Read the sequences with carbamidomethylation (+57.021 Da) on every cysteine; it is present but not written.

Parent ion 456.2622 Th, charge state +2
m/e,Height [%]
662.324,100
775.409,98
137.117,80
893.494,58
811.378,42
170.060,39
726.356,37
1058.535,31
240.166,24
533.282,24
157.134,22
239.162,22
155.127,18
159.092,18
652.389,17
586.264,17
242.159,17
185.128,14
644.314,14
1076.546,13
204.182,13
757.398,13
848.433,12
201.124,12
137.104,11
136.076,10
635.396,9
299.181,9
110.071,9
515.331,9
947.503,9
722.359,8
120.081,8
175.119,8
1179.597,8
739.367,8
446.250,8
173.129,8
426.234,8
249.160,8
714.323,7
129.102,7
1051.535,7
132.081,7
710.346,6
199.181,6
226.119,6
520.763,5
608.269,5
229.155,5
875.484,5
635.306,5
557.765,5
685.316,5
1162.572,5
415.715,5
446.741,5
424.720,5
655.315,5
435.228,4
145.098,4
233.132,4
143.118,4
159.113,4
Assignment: K[Label:13C(6)15N(2)]IESFGSK[Label:13C(6)15N(2)]
P(correct): 99%
Other candidates: none in contention
Molecular formula: C28[13C]12H66N6[15N]4O13 | Theoretical neutral mass: 910.5095 Da | Cleavages seen: 7 of 7 | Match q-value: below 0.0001 | Species: Homo sapiens | Neutral mass: 910.510 Da
Explained peaks:
662.324	y6
775.409	y7
137.117	y1-18
533.282	y5
155.127	y1
242.159	y2
644.314	y6-18
757.398	b7
299.181	y3
120.081	Imm-F
446.250	y4

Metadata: The sample is from Homo sapiens. Conditions of this sample: strain: Jurkat T cells with heavy-labelled Raji B cells; material: PD-1-OST affinity-purified complexes from cell lysate; extract: Strep-Tactin affinity purification. The proteins had been digested by trypsin. The experiment used Orbitrap Fusion Lumos as its mass spectrometer. Processing: isotope clusters collapsed and converted to charge 1; other peaks left as measured.